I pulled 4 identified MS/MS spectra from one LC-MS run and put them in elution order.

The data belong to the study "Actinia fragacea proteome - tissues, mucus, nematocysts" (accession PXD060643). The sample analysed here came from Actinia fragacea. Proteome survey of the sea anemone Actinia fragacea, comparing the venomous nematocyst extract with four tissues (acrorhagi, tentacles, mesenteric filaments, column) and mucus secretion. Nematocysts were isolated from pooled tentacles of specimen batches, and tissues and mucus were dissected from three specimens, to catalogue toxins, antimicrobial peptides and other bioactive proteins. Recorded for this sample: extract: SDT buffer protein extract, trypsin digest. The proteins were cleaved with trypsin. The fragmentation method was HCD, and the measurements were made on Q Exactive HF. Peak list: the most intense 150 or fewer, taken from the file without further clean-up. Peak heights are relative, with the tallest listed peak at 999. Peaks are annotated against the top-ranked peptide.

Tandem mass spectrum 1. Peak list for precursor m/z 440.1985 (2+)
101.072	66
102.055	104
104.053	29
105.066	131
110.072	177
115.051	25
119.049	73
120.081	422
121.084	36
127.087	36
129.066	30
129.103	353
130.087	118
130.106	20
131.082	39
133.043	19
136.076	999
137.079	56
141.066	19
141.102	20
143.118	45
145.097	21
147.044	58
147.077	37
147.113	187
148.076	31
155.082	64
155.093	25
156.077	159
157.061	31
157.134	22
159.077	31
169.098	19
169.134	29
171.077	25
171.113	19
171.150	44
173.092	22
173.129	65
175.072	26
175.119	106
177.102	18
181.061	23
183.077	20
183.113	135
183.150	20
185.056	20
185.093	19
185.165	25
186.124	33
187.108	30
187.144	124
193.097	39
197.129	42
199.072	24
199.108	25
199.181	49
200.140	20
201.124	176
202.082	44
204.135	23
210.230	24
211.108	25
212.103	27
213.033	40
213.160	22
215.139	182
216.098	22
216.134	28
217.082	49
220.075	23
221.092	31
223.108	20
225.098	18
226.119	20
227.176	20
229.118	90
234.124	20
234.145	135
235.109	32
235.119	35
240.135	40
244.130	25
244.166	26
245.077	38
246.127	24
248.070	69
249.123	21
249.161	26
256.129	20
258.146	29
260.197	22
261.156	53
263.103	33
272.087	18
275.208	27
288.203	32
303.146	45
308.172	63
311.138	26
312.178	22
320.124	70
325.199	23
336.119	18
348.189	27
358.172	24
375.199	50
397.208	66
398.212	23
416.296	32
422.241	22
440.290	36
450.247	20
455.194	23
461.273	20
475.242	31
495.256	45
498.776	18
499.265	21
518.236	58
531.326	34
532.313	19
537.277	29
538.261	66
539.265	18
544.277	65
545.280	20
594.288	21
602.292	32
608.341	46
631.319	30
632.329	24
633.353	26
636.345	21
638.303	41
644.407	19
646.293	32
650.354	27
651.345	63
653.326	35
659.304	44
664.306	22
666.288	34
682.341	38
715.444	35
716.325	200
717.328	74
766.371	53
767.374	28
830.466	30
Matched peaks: 147.113 is y1+ +K; 234.145 is y2+ +S; 397.208 is y3+ +Y; 544.277 is y4+ +F; 659.304 is y5+ +D; 716.325 is y6+ +G; 221.092 is b2+ +YG; 336.119 is b3+ +D; 129.103 is y1-H2O+; 130.087 is y1-NH3+; 216.134 is y2-H2O+; 193.097 is a2+; 320.124 is int GDF; 120.081 is Imm-F; 136.076 is Imm-Y; 121.084 is Imm-F M+1; 130.106 is y1-H2O+ M+1; 137.079 is Imm-Y M+1; 398.212 is y3+ M+1; 545.280 is y4+ M+1; 717.328 is y6+ M+1
Match: YGDFYSK
Estimated probability: 99%

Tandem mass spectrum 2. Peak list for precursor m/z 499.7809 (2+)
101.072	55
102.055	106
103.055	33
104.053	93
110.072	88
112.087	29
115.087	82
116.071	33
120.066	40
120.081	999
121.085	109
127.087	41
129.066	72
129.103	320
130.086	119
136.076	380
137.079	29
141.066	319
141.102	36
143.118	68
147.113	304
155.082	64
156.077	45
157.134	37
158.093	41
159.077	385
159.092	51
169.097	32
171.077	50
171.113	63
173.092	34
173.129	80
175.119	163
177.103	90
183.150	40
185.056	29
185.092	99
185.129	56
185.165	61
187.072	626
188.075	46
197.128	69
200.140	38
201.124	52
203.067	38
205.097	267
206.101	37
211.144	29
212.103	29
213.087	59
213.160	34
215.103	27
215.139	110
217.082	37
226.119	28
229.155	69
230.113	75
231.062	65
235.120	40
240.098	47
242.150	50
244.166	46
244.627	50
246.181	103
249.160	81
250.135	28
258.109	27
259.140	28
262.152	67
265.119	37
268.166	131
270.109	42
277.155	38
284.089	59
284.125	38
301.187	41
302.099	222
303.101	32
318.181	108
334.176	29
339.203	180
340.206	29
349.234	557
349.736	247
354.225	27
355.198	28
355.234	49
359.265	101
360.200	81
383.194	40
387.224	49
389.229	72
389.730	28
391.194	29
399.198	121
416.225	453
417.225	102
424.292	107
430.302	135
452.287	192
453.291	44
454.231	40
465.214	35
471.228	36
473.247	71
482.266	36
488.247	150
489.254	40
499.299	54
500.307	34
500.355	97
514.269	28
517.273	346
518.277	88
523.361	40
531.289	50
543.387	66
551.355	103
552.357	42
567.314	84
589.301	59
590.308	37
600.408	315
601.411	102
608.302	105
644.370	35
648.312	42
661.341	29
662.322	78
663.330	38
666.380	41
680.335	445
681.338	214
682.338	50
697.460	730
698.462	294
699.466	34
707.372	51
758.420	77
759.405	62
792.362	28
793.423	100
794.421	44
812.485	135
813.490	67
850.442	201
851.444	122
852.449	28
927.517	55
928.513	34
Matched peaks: 147.113 is y1+ +K; 246.181 is y2+ +V; 359.265 is y3+ +L; 430.302 is y4+ +A; 543.387 is y5+ +L; 600.408 is y6+ +G; 697.460 is y7+ +P; 349.234 is y7++; 812.485 is y8+ +D; 927.517 is y9+ +D; 187.072 is b2+ +AD; 302.099 is b3+ +D; 129.103 is y1-H2O+; 130.086 is y1-NH3+; 229.155 is y2-NH3+; 284.089 is b3-H2O+; 159.077 is a2+; 242.150 is int GLA; 268.166 is int PGL; 270.109 is int DPG; 339.203 is int PGLA; 355.234 is int GLAL; 383.194 is int DPGL; 452.287 is int PGLAL; 551.355 is int PGLALV; 188.075 is b2+ M+1; 303.101 is b3+ M+1; 340.206 is int PGLA M+1; 349.736 is y7++ M+1; 453.291 is int PGLAL M+1; 552.357 is int PGLALV M+1; 601.411 is y6+ M+1; 698.462 is y7+ M+1; 699.466 is y7+ M+2; 813.490 is y8+ M+1; 928.513 is y9+ M+1
Match: ADDPGLALVK
Estimated probability: 99%

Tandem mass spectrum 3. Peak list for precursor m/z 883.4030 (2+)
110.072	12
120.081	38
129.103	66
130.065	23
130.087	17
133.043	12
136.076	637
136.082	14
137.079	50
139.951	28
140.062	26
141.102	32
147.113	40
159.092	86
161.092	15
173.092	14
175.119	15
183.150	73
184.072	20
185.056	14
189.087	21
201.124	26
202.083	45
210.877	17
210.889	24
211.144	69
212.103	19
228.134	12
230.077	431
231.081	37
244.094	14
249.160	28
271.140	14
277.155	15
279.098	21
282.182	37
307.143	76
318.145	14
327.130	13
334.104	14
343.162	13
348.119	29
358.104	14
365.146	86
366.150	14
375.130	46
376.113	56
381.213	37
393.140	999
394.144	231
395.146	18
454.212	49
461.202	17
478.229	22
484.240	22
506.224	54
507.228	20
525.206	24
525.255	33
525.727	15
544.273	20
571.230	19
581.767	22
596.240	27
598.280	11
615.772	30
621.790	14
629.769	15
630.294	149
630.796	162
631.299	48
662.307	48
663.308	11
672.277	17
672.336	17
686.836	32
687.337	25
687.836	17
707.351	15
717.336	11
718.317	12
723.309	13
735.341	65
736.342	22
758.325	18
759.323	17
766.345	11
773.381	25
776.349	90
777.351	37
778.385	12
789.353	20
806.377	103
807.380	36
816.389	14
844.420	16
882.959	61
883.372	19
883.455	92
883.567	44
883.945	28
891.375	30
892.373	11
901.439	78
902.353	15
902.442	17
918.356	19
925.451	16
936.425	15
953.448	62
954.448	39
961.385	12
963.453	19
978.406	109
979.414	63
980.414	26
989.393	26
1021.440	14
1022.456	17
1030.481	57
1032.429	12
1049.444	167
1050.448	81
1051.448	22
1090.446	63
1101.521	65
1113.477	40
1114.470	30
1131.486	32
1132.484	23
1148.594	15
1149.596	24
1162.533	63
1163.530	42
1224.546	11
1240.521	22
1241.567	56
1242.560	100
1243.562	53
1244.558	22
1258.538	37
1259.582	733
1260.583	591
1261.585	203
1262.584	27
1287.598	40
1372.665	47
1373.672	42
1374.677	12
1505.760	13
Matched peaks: 147.113 is y1+ +K; 307.143 is y2+ +C(cam); 454.212 is y3+ +F; 662.307 is y5+ +HA; 776.349 is y6+ +N; 891.375 is y7+ +D; 978.406 is y8+ +S; 1049.444 is y9+ +A; 1162.533 is y10+ +L; 581.767 is y10++; 1259.582 is y11+ +P; 630.294 is y11++; 1372.665 is y12+ +L; 686.836 is y12++; 230.077 is b2+ +ND; 393.140 is b3+ +Y; 506.224 is b4+ +L; 129.103 is y1-H2O+; 130.087 is y1-NH3+; 961.385 is y8-NH3+; 1241.567 is y11-H2O+; 1242.560 is y11-NH3+; 375.130 is b3-H2O+; 376.113 is b3-NH3+; 202.083 is a2+; 365.146 is a3+; 478.229 is a4+; 183.150 is int LP-CO; 211.144 is int LP; 249.160 is int YL-CO; 277.155 is int YL; 279.098 is int DY; 282.182 is int PLA; 484.240 is int PLASD; 598.280 is int PLASDN; 110.072 is Imm-H; 120.081 is Imm-F; 133.043 is Imm-C(cam); 136.076 is Imm-Y; 137.079 is Imm-Y M+1; 231.081 is b2+ M+1; 366.150 is a3+ M+1; 394.144 is b3+ M+1; 395.146 is b3+ M+2; 507.228 is b4+ M+1; 630.796 is y11++ M+1; 631.299 is y11++ M+2; 663.308 is y5+ M+1; 687.337 is y12++ M+1; 687.836 is y12++ M+2; 777.351 is y6+ M+1; 892.373 is y7+ M+1; 979.414 is y8+ M+1; 980.414 is y8+ M+2; 1050.448 is y9+ M+1; 1051.448 is y9+ M+2; 1163.530 is y10+ M+1; 1243.562 is y11-NH3+ M+1; 1244.558 is y11-NH3+ M+2; 1260.583 is y11+ M+1; 1261.585 is y11+ M+2; 1262.584 is y11+ M+3; 1373.672 is y12+ M+1; 1374.677 is y12+ M+2
Match: NDYLPLASDNHAFC(cam)K picked at isotope +1
Estimated probability: 99%

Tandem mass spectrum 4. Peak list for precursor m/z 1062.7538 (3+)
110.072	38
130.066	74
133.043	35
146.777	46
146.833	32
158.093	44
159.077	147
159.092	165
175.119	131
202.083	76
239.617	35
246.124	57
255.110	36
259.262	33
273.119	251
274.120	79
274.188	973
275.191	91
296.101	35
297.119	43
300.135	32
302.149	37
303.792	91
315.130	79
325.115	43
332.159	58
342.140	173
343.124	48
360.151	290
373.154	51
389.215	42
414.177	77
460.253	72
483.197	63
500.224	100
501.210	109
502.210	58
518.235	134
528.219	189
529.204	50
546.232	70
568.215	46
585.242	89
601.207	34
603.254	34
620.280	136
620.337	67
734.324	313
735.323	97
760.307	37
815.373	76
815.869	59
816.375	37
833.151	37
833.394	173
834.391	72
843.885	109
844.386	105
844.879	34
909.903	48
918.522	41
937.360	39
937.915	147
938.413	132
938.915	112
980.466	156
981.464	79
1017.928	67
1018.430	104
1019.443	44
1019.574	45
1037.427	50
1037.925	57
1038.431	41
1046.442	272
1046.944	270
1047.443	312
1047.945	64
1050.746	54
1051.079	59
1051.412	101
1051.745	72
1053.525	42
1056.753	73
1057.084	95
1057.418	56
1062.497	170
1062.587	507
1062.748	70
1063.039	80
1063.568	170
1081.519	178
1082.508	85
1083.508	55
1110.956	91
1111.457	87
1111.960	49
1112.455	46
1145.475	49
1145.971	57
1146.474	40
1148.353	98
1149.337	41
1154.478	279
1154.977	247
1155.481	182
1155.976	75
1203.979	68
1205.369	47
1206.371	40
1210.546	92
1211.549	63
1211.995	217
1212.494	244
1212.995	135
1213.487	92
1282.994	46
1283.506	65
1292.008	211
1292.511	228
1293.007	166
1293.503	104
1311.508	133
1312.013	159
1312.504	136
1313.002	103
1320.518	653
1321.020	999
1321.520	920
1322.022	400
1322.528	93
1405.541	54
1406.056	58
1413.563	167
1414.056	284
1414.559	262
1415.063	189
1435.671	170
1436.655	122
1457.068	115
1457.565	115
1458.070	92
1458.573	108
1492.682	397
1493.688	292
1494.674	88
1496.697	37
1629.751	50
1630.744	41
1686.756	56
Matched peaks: 175.119 is y1+ +R; 274.188 is y2+ +V; 389.215 is y3+ +D; 460.253 is y4+ +A; 620.280 is y5+ +C(cam); 734.324 is y6+ +N; 833.394 is y7+ +V; 980.466 is y8+ +F; 1081.519 is y9+ +T; 1210.546 is y10+ +E; 1435.671 is y12+ +PQ; 1492.682 is y13+ +G; 1629.751 is y14+ +H; 815.373 is y14++; 1686.756 is y15+ +G; 843.885 is y15++; 937.915 is y17++ +GM; 1017.928 is y18++ +C(cam); 1046.442 is y19++ +G; 1110.956 is y20++ +E; 1154.478 is y21++ +S; 1211.995 is y22++ +D; 1292.008 is y23++ +C(cam); 1320.518 is y24++ +G; 1413.563 is y25++ +W; 1457.068 is y26++ +S; 159.077 is b2+ +TG; 273.119 is b3+ +N; 360.151 is b4+ +S; 546.232 is b5+ +W; 603.254 is b6+ +G; 158.093 is y1-NH3+; 1037.427 is y19-H2O++; 1145.475 is y21-H2O++; 1282.994 is y23-H2O++; 1311.508 is y24-H2O++; 255.110 is b3-H2O+; 342.140 is b4-H2O+; 343.124 is b4-NH3+; 528.219 is b5-H2O+; 529.204 is b5-NH3+; 585.242 is b6-H2O+; 332.159 is a4+; 518.235 is a5+; 1056.753 is parent-NH3+++; 202.083 is int NS; 246.124 is int SW-CO; 274.120 is int SW; 110.072 is Imm-H; 133.043 is Imm-C(cam); 159.092 is Imm-W; 275.191 is y2+ M+1; 735.323 is y6+ M+1; 815.869 is y14++ M+1; 816.375 is y14++ M+2; 834.391 is y7+ M+1; 844.386 is y15++ M+1; 938.413 is y17++ M+1; 938.915 is y17++ M+2; 981.464 is y8+ M+1; 1018.430 is y18++ M+1; 1037.925 is y19-H2O++ M+1; 1038.431 is y19-H2O++ M+2; 1046.944 is y19++ M+1; 1047.443 is y19++ M+2; 1047.945 is y19++ M+3; 1057.084 is parent-NH3+++ M+1; 1057.418 is parent-NH3+++ M+2; 1111.457 is y20++ M+1; 1111.960 is y20++ M+2; 1112.455 is y20++ M+3; 1145.971 is y21-H2O++ M+1; 1146.474 is y21-H2O++ M+2; 1154.977 is y21++ M+1; 1155.481 is y21++ M+2; 1155.976 is y21++ M+3; 1211.549 is y10+ M+1; 1212.494 is y22++ M+1; 1212.995 is y22++ M+2; 1213.487 is y22++ M+3; 1283.506 is y23-H2O++ M+1; 1292.511 is y23++ M+1; 1293.007 is y23++ M+2; 1293.503 is y23++ M+3; 1312.013 is y24-H2O++ M+1; 1312.504 is y24-H2O++ M+2; 1313.002 is y24-H2O++ M+3; 1321.020 is y24++ M+1; 1321.520 is y24++ M+2; 1322.022 is y24++ M+3; 1414.056 is y25++ M+1; 1414.559 is y25++ M+2; 1415.063 is y25++ M+3; 1457.565 is y26++ M+1; 1458.070 is y26++ M+2; 1458.573 is y26++ M+3; 1493.688 is y13+ M+1; 1630.744 is y14+ M+1
Match: TGNSWGC(cam)DSEGC(cam)GMGHGPQETFVNC(cam)ADVR picked at isotope +1
Estimated probability: 99%